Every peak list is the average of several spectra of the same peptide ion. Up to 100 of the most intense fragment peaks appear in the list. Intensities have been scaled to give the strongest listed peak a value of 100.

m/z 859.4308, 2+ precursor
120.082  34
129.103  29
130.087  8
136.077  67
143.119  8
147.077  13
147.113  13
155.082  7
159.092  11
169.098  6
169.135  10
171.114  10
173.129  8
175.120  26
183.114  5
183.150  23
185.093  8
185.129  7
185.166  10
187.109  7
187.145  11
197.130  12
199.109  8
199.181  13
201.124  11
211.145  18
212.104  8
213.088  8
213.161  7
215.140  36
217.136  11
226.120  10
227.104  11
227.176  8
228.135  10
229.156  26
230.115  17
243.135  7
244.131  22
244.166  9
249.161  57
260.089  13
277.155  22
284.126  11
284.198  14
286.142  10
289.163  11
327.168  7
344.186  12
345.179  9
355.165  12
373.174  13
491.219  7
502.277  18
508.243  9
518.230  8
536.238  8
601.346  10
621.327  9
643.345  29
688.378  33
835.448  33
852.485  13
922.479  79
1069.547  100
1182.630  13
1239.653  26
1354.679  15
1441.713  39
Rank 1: LYSDGLFSFSVNVNR
Match confidence: confident
Elemental formula: C78H116N20O24
Matched intensity: 56%
Protein match: Sigma-E factor regulatory protein RseB (rseB, P0AFX9)
Position in protein: 253-267
Organism: Escherichia coli
Residues the ladder does not order: L1-Y2, N12-V13
Annotated peaks: imm. F at 120.082 | imm. Y at 136.077 | int. GL-CO at 143.119 | int. SV-H2O at 169.098 | int. GL at 171.114 | y1 at 175.120 | int. SV at 187.109 | a2 at 249.161 | int. SDG at 260.089 | b2 at 277.155 | int. DGL at 286.142 | y2 at 289.163 | int. SDGL at 373.174 | y4 at 502.277 | a5 at 508.243 | b5-H2O at 518.230 | b5 at 536.238 | y5 at 601.346 | y6 at 688.378 | y7 at 835.448 | y8 at 922.479 | y9 at 1069.547 | y10 at 1182.630 | y11 at 1239.653 | y12 at 1354.679 | y13 at 1441.713

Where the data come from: The sample was taken from Escherichia coli. Dissociation method: HCD.